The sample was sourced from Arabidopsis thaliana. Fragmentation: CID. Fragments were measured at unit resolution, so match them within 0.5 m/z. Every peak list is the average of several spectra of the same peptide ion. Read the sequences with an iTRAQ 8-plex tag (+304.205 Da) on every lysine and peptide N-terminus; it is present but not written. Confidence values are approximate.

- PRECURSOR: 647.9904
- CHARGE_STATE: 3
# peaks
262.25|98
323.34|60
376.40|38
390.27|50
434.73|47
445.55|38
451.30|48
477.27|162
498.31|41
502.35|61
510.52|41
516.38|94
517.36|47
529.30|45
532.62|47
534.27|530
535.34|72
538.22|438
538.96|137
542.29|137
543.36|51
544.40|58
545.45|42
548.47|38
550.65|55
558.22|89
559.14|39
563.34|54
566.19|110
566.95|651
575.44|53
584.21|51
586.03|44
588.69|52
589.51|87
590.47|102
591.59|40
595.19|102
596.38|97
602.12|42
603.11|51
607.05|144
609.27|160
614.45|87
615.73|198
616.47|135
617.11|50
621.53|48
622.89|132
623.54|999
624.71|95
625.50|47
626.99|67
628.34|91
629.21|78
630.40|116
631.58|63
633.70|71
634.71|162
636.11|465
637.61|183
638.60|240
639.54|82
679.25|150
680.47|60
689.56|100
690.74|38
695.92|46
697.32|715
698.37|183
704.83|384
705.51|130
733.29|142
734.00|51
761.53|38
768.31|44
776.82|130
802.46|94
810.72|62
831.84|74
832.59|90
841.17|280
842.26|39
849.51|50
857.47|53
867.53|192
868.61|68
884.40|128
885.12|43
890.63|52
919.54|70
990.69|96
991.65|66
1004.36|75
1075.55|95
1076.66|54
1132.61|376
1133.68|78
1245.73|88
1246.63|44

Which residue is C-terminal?
Arginine (R)

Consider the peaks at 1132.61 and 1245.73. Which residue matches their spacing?
The spacing comes out at 113.12. That corresponds to leucine or isoleucine (L/I), residue mass 113.08.

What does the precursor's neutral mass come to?
Neutral mass = 3 × (m/z − 1.00728) = 1940.949 Da.

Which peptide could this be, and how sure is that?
{"NGVDAENAGIYGSQSR": "high"}

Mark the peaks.
| m/z | ion |
|---|---|
| 262.25 | y2 +SR |
| 390.27 | y3 +Q |
| 477.27 | y4 +S |
| 534.27 | y5 +G |
| 697.32 | y6 +Y |
| 867.53 | y8 +GI |
| 626.99 | y12^2 |
| 575.44 | b3 +NGV |
| 761.53 | b5 +DA |
| 1075.55 | b8 +ENA |
| 538.22 | b8^2 |
| 1132.61 | b9 +G |
| 566.95 | b9^2 |
| 1245.73 | b10 +I |
| 623.54 | b10^2 |
| 704.83 | b11^2 +Y |
| 776.82 | b13^2 +GS |
| 841.17 | b14^2 +Q |
| 884.40 | b15^2 +S |
| 679.25 | y6-H2O |
| 614.45 | b10-H2O^2 |
| 535.34 | y5 iso1 |
| 698.37 | y6 iso1 |
| 868.61 | y8 iso1 |
| 1076.66 | b8 iso1 |
| 1133.68 | b9 iso1 |
| 1246.63 | b10 iso1 |